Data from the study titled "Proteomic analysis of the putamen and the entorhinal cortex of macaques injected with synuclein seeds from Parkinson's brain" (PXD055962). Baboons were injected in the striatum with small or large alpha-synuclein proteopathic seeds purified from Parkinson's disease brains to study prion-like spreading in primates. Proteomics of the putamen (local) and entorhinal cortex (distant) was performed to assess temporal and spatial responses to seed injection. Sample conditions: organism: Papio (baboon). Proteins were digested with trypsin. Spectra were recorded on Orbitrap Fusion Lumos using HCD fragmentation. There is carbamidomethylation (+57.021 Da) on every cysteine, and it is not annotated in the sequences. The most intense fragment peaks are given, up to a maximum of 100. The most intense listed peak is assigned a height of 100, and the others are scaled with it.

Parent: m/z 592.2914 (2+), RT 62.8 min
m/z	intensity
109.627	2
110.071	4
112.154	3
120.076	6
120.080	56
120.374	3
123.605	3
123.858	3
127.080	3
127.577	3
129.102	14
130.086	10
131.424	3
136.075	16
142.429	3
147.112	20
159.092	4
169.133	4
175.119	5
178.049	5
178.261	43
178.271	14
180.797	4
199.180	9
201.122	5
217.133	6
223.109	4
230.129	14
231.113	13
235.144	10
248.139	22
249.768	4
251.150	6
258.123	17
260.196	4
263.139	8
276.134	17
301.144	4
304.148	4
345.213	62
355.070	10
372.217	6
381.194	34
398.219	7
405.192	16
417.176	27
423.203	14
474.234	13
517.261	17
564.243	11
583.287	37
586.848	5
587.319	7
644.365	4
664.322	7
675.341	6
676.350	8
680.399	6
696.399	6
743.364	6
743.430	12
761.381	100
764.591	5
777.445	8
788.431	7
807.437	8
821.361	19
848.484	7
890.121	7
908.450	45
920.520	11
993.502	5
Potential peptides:
1) QFFPFGDPTK - 99%
PTMs: none | Neutral mass: 1182.568 Da
Assignments:
120.080 → imm F
129.102 → y1-H2O
130.086 → y1-NH3
147.112 → y1
248.139 → a2
258.123 → b2-H2O
276.134 → b2
345.213 → y3
381.194 → y7++
405.192 → b3-H2O
417.176 → int PFGD
423.203 → b3
517.261 → y5
583.287 → prec-H2O++
664.322 → y6
743.364 → y7-H2O
761.381 → y7
821.361 → b7-H2O
908.450 → y8